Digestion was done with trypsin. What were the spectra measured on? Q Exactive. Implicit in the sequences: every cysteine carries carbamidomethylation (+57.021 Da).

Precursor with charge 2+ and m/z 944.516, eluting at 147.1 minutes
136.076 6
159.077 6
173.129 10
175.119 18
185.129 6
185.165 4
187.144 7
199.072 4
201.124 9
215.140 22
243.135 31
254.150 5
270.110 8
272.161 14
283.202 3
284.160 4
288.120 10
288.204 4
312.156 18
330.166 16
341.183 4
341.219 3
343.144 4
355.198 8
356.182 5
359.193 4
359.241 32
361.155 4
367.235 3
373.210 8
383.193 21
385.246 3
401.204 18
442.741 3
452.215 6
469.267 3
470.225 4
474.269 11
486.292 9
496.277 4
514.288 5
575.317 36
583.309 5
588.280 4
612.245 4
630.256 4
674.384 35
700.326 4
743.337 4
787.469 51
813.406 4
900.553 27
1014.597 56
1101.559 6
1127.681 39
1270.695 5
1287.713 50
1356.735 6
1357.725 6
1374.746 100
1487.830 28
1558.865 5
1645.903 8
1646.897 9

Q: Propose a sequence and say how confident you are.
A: LESALSCLNLLVTDALR (prob. 99%)

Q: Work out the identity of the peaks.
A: 159.077 is int. SA, 173.129 is int. LS-CO, 175.119 is y1, 185.129 is int. AL, 201.124 is int. LS, 215.140 is a2, 243.135 is b2, 254.150 is int. SAL-H2O, 270.110 is int. ESA-H2O, 272.161 is int. SAL, 288.120 is int. ESA, 288.204 is y2, 312.156 is b3-H2O, 330.166 is b3, 341.219 is int. LNL, 343.144 is int. LSC-H2O, 359.193 is int. SALS, 359.241 is y3, 361.155 is int. LSC, 373.210 is a4, 383.193 is b4-H2O, 401.204 is b4, 474.269 is y4, 486.292 is a5, 496.277 is b5-H2O, 514.288 is b5, 575.317 is y5, 583.309 is b6-H2O, 674.384 is y6, 743.337 is b7-H2O, 787.469 is y7, 900.553 is y8, 1014.597 is y9, 1101.559 is b10, 1127.681 is y10, 1270.695 is y11-NH3, 1287.713 is y11, 1356.735 is y12-H2O, 1357.725 is y12-NH3, 1374.746 is y12, 1487.830 is y13, 1558.865 is y14, 1645.903 is y15, 1646.897 is y15 iso1